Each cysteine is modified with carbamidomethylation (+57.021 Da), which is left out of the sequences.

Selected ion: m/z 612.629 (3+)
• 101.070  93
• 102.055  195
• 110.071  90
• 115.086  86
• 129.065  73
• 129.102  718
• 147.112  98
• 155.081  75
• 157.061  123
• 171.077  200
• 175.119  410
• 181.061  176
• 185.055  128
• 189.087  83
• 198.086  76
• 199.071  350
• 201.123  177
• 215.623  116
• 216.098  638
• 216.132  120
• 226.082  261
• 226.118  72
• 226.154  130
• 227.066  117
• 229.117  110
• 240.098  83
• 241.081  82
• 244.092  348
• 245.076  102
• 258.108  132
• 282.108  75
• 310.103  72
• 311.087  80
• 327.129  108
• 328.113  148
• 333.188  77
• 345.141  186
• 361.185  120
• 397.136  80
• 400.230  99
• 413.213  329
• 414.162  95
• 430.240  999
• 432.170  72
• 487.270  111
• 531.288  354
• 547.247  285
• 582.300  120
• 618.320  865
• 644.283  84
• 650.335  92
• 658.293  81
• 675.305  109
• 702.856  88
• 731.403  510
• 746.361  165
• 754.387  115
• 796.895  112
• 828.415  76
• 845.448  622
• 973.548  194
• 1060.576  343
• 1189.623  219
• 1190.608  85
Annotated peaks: {"175.119": "y1", "333.188": "y3", "430.240": "y4", "215.623": "y4^2+", "531.288": "y5", "618.320": "y6", "731.403": "y7", "845.448": "y8", "973.548": "y9", "487.270": "y9^2+", "1060.576": "y10", "1189.623": "y11", "702.856": "y13^2+", "796.895": "y15^2+", "244.092": "b2", "345.141": "b3", "432.170": "b4", "413.213": "y4-17", "828.415": "y8-17", "650.335": "y12-18^2+", "226.082": "b2-18", "227.066": "b2-17", "327.129": "b3-18", "328.113": "b3-17", "414.162": "b4-18", "216.098": "a2", "155.081": "int PG", "171.077": "int TS-18", "189.087": "int TS", "201.123": "int LS", "240.098": "int QE-18", "258.108": "int QE", "101.070": "Imm-Q", "102.055": "Imm-E"}
Suggested sequence: NETSSQESKNLSTPGTR [very high, 99%]
Chemical formula: C72H122N24O32

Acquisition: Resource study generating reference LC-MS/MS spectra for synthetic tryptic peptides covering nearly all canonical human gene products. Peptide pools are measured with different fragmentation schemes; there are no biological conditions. Sample details: run type: standard. Fragmentation type: HCD. No biological sample was used; the peptides were synthesised.